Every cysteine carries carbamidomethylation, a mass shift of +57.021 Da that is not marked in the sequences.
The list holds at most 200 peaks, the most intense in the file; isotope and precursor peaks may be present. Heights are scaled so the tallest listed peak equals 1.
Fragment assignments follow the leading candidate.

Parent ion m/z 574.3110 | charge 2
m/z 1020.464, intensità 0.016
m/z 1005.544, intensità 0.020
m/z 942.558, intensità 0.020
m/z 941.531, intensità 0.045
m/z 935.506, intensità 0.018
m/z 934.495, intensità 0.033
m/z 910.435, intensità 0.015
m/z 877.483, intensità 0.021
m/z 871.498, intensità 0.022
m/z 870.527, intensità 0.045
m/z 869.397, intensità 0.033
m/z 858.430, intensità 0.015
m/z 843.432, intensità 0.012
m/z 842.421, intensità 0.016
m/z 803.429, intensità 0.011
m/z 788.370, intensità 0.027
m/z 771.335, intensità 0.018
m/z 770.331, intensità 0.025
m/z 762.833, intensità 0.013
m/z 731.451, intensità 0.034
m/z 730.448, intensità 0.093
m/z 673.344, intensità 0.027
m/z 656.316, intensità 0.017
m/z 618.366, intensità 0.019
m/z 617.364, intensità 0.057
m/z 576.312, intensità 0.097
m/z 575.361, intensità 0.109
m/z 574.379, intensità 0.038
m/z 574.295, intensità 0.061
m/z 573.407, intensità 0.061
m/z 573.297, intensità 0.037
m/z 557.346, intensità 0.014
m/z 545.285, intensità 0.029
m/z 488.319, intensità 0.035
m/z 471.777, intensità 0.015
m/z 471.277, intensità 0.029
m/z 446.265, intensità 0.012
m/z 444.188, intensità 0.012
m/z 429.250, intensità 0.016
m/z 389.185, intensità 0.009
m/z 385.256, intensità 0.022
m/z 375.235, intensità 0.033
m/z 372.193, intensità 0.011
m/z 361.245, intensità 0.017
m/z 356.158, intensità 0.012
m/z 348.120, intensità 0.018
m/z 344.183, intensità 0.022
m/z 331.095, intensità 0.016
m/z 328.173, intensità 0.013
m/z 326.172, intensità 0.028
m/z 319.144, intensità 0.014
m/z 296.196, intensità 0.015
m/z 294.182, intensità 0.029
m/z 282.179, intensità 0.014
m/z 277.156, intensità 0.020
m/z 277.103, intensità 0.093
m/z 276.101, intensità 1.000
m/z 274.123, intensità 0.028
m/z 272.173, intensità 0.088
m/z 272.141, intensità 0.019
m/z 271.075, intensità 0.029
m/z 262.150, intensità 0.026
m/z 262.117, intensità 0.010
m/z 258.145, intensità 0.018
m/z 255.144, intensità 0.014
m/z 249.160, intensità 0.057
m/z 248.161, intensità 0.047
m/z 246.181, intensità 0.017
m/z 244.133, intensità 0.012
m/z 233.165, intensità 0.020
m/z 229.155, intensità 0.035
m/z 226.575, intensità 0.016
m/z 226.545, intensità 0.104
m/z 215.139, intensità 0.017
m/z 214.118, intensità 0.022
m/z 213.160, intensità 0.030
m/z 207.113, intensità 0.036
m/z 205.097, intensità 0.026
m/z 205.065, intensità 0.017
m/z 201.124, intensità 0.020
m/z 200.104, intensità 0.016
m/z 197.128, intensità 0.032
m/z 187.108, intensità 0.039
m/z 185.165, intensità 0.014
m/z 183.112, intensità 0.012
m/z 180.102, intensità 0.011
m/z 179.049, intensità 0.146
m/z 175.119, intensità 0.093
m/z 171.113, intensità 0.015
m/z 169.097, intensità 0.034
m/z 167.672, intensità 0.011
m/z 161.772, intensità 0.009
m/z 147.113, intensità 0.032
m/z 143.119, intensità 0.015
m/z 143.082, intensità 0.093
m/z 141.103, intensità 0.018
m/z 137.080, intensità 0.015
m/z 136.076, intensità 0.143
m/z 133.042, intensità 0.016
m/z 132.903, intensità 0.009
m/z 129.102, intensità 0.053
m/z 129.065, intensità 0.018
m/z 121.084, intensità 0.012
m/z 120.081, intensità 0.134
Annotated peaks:
143.082: b2
175.119: y1
214.118: b3
262.150: y2
375.235: y3
488.319: y4
617.364: y5
618.366: y5 iso1
730.448: y6
731.451: y6 iso1
877.483: y7
934.495: y8
935.506: y8 iso1
1005.544: y9
Candidate peptides:
1. AAAGM[+15.9949]LELLSR [0.45]
2. AAAGM[+15.9949]LEILSR [0.45]
The I/L forms fit the peaks equally well.
Precursor neutral mass: 1146.607 Da

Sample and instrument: The specimen is from Fervidobacterium changbaicum. Sample details: strain: CBS-1; genome: CP026721. The proteins were cleaved with trypsin. Which instrument? Orbitrap Exploris 480.